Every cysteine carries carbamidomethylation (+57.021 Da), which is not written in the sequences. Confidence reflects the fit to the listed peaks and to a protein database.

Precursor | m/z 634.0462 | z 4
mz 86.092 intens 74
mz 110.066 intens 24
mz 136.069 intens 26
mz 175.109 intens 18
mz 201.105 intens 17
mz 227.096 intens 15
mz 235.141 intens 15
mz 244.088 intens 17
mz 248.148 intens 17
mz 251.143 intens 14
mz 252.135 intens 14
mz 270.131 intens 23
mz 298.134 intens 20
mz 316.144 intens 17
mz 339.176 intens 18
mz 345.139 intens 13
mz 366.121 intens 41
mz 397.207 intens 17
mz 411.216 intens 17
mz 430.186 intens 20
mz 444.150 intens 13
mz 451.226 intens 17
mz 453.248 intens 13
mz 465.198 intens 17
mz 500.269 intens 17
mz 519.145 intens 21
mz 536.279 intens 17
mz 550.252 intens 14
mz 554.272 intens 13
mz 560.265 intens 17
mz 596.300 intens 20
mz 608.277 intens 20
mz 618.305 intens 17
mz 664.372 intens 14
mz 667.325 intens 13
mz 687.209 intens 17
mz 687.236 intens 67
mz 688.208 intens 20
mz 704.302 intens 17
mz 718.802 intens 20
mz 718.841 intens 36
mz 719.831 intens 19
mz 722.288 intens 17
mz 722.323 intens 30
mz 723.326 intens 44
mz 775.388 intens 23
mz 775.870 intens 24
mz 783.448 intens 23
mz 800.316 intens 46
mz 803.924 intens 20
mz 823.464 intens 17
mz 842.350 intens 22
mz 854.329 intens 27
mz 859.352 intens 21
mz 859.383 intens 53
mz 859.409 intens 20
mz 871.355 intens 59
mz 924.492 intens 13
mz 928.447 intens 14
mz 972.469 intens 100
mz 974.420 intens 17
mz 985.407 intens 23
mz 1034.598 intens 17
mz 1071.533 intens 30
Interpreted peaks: y8 = 972.469; b6 = 687.236; b8 = 871.355; y7 = 859.383; b7 = 800.316; y12(2+) = 718.841; y6 = 722.323; y9 = 1071.533; b8-17 = 854.329; y13(2+) = 775.388; y7-17 = 842.350; b4 = 519.145; y5 = 608.277; y9(2+) = 536.279; b2 = 244.088; int DPAL = 397.207; int SDYV = 465.198; y6-18 = 704.302; int CDPA = 444.150
Top hit: NECDPALALLSDYVLHNSNTMR
Chance of being right: 99%
Mass error: -7.1 ppm
Explained intensity: 41%
Cleavages seen: 12 of 21
Source protein: 26S proteasome non-ATPase regulatory subunit 2 (PSMD2, Q13200)
Position in protein: 457-478
Order not shown by the fragments: N1-E2, C3-D4, P5-A6, S11-Y13, S18-R22

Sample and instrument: The material is from Homo sapiens. Conditions of this sample: strain: 201B7 induced pluripotent stem cell line (passage 32); material: cell lysate tryptic digest. Digestion of the proteins employed trypsin. Mass spectrometer: TripleTOF 5600.